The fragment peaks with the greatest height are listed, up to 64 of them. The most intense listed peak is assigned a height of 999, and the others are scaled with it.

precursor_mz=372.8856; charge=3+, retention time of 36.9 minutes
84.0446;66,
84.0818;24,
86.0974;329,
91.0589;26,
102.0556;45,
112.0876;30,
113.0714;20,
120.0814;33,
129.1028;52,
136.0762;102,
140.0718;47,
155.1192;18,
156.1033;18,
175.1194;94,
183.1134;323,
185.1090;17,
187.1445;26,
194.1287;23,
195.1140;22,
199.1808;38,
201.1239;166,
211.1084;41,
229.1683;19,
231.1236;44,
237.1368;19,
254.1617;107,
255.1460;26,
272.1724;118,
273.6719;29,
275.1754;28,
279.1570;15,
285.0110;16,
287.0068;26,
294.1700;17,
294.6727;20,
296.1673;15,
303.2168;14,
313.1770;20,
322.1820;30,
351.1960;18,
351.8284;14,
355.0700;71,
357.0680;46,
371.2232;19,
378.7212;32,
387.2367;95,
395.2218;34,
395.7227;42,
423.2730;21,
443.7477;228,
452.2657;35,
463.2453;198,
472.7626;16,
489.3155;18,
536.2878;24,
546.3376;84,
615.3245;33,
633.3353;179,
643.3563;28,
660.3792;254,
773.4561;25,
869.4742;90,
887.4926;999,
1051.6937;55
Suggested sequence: ETLLNGSVKR
Certainty: 0.98
Other possibilities: none
Modifications: none; Calculated monoisotopic mass: 1115.6299 Da; Error: +4.6 ppm; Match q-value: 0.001; Source protein: A-kinase anchor protein 6 (AKAP6, Q13023); Taxon: Homo sapiens; Observed mass: 1115.635 Da
Fragment annotation:
84.0446;66 = imm. E-H2O,
84.0818;24 = imm. K-NH3,
86.0974;329 = imm. L/I,
91.0589;26 = unknown,
102.0556;45 = a1,
112.0876;30 = imm. R-NH3,
113.0714;20 = unknown,
120.0814;33 = unknown,
129.1028;52 = unknown,
136.0762;102 = unknown,
140.0718;47 = unknown,
155.1192;18 = unknown,
156.1033;18 = unknown,
175.1194;94 = y1,
183.1134;323 = unknown,
185.1090;17 = unknown,
187.1445;26 = unknown,
194.1287;23 = unknown,
195.1140;22 = unknown,
199.1808;38 = unknown,
201.1239;166 = unknown,
211.1084;41 = unknown,
229.1683;19 = unknown,
231.1236;44 = unknown,
237.1368;19 = unknown,
254.1617;107 = unknown,
255.1460;26 = unknown,
272.1724;118 = unknown,
273.6719;29 = y5++,
275.1754;28 = unknown,
279.1570;15 = unknown,
285.0110;16 = unknown,
287.0068;26 = unknown,
294.1700;17 = unknown,
294.6727;20 = unknown,
296.1673;15 = unknown,
303.2168;14 = y2,
313.1770;20 = unknown,
322.1820;30 = y6-NH3++,
351.1960;18 = unknown,
351.8284;14 = unknown,
355.0700;71 = unknown,
357.0680;46 = unknown,
371.2232;19 = unknown,
378.7212;32 = y7-NH3++,
387.2367;95 = y7++,
395.2218;34 = unknown,
395.7227;42 = unknown,
423.2730;21 = unknown,
443.7477;228 = unknown,
452.2657;35 = unknown,
463.2453;198 = unknown,
472.7626;16 = unknown,
489.3155;18 = y4,
536.2878;24 = unknown,
546.3376;84 = y5,
615.3245;33 = unknown,
633.3353;179 = unknown,
643.3563;28 = y6-NH3,
660.3792;254 = y6,
773.4561;25 = y7,
869.4742;90 = unknown,
887.4926;999 = unknown,
1051.6937;55 = unknown

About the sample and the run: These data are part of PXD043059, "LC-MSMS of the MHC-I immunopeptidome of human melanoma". The sample was sourced from Homo sapiens. The peptides went into the measurement without being digested by a protease. Run on orbitrap.